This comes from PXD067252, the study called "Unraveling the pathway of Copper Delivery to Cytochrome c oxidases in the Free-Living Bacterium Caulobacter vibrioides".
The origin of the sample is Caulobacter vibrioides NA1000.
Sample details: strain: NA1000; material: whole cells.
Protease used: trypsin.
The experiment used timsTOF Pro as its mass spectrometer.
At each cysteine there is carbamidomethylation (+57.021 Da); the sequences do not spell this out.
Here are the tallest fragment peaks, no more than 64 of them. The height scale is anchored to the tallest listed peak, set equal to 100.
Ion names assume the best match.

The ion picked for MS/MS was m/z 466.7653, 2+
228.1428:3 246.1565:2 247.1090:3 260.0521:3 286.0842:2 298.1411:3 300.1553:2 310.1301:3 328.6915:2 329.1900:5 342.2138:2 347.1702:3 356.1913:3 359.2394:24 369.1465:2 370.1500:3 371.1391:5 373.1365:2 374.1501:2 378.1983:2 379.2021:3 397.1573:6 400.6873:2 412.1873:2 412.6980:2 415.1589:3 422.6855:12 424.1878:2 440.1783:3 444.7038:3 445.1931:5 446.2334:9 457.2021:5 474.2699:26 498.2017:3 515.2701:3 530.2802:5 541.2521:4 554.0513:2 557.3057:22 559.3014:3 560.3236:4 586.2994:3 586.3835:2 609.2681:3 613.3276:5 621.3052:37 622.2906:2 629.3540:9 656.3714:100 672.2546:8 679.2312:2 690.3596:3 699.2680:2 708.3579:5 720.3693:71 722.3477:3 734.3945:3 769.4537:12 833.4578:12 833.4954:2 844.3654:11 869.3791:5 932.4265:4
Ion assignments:
  246.1565 y2 +AR
  359.2394 y3 +L
  474.2699 y4 +D
  621.3052 y5 +M[Oxidation]
  720.3693 y6 +V
  833.4578 y7 +I
  342.2138 y3-17
  557.3057 y5-64
  656.3714 y6-64
  769.4537 y7-64
  300.1553 int DLA
Match: VIVM[Oxidation]DLAR, near certain
Modified residues: oxidation on M4 | Elemental formula: C40H73N11O12S | Calculated monoisotopic mass: 931.5161 Da | Error: -0.0 ppm | Matched intensity: 61% | From protein: Peptide deformylase (def, B8GYE3) | Protein positions: 62-69 | Protein's organism: Caulobacter vibrioides | Observed mass: 931.516 Da | Residues the ladder does not order: A7-R8